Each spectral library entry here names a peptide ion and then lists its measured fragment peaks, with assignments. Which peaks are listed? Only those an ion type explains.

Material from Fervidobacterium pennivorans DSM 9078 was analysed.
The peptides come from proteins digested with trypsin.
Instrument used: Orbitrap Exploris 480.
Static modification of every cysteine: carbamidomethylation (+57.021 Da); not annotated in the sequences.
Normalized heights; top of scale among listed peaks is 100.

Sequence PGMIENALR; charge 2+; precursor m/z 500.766
> Mz = 903.470 rel = 100 assignment = y8
> Mz = 155.081 rel = 67 assignment = b2
> Mz = 715.408 rel = 41 assignment = y6
> Mz = 602.324 rel = 41 assignment = y5
> Mz = 846.449 rel = 31 assignment = y7
> Mz = 286.122 rel = 27 assignment = b3
> Mz = 473.283 rel = 19 assignment = y4
> Mz = 175.119 rel = 17 assignment = y1
> Mz = 127.086 rel = 15 assignment = a2
> Mz = 258.127 rel = 7 assignment = a3
> Mz = 371.211 rel = 6 assignment = a4
> Mz = 359.239 rel = 4 assignment = y3
> Mz = 584.312 rel = 4 assignment = y5-H2O
> Mz = 271.176 rel = 3 assignment = y2-NH3
> Mz = 456.256 rel = 3 assignment = y4-NH3
> Mz = 886.449 rel = 3 assignment = y8-NH3
> Mz = 158.092 rel = 3 assignment = y1-NH3
> Mz = 288.204 rel = 3 assignment = y2
> Mz = 399.204 rel = 3 assignment = b4
> Mz = 585.302 rel = 2 assignment = y5-NH3
> Mz = 315.130 rel = 2 assignment = internal-ENA
> Mz = 243.134 rel = 2 assignment = internal-IE
> Mz = 885.466 rel = 2 assignment = y8-H2O
> Mz = 357.177 rel = 1 assignment = internal-IEN
> Mz = 428.216 rel = 1 assignment = internal-IENA
> Mz = 829.424 rel = 1 assignment = y7-NH3
> Mz = 189.069 rel = 1 assignment = internal-GM
Estimated confidence: 0.99

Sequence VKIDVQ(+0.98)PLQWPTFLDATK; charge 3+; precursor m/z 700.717
> Mz = 159.091 rel = 100 assignment = Imm-W
> Mz = 892.476 rel = 87 assignment = y8
> Mz = 129.102 rel = 32 assignment = y1-H2O
> Mz = 1022.589 rel = 25 assignment = b9
> Mz = 684.393 rel = 23 assignment = b6
> Mz = 120.081 rel = 22 assignment = Imm-F
> Mz = 795.426 rel = 22 assignment = y7
> Mz = 446.742 rel = 20 assignment = y8^2
> Mz = 1078.557 rel = 20 assignment = y9
> Mz = 339.203 rel = 15 assignment = internal-PLQ
> Mz = 874.462 rel = 10 assignment = y8-H2O
> Mz = 434.221 rel = 10 assignment = y4
> Mz = 574.286 rel = 9 assignment = internal-PTFLD
> Mz = 228.171 rel = 9 assignment = b2
> Mz = 391.227 rel = 9 assignment = b7^2
> Mz = 319.198 rel = 8 assignment = y3
> Mz = 547.309 rel = 8 assignment = y5
> Mz = 211.144 rel = 8 assignment = b2-NH3
> Mz = 147.113 rel = 8 assignment = y1
> Mz = 199.107 rel = 7 assignment = internal-PT
> Mz = 171.112 rel = 6 assignment = internal-PT-CO
> Mz = 456.285 rel = 6 assignment = b4
> Mz = 781.448 rel = 6 assignment = b7
> Mz = 346.177 rel = 6 assignment = internal-PTF
> Mz = 242.151 rel = 5 assignment = internal-LQ
Estimated confidence: 0.98

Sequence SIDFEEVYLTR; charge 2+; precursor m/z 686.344
> Mz = 173.128 rel = 100 assignment = a2
> Mz = 1171.564 rel = 52 assignment = y9
> Mz = 136.076 rel = 31 assignment = Imm-Y
> Mz = 909.470 rel = 31 assignment = y7
> Mz = 780.427 rel = 27 assignment = y6
> Mz = 201.123 rel = 23 assignment = b2
> Mz = 1056.535 rel = 22 assignment = y8
> Mz = 316.150 rel = 19 assignment = b3
> Mz = 651.382 rel = 17 assignment = y5
> Mz = 552.315 rel = 15 assignment = y4
> Mz = 175.119 rel = 13 assignment = y1
> Mz = 215.139 rel = 12 assignment = internal-LT
> Mz = 120.081 rel = 9 assignment = Imm-F
> Mz = 277.155 rel = 8 assignment = internal-YL
> Mz = 259.092 rel = 8 assignment = internal-EE
> Mz = 197.128 rel = 7 assignment = internal-LT-H2O
> Mz = 249.160 rel = 7 assignment = internal-YL-CO
> Mz = 276.168 rel = 6 assignment = y2
Estimated confidence: 0.99

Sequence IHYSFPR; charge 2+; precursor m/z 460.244
> Mz = 669.336 rel = 100 assignment = y5
> Mz = 136.076 rel = 77 assignment = Imm-Y
> Mz = 120.081 rel = 56 assignment = Imm-F
> Mz = 403.702 rel = 49 assignment = y6^2
> Mz = 251.151 rel = 38 assignment = b2
> Mz = 506.273 rel = 33 assignment = y4
> Mz = 255.146 rel = 21 assignment = y2-NH3
> Mz = 223.155 rel = 17 assignment = a2
> Mz = 273.135 rel = 12 assignment = internal-HY-CO
> Mz = 301.131 rel = 9 assignment = internal-HY
> Mz = 175.120 rel = 6 assignment = y1
> Mz = 272.172 rel = 6 assignment = y2
> Mz = 414.213 rel = 5 assignment = b3
> Mz = 394.697 rel = 4 assignment = y6-H2O^2
> Mz = 651.329 rel = 4 assignment = y5-H2O
> Mz = 402.214 rel = 3 assignment = y3-NH3
Estimated confidence: 0.99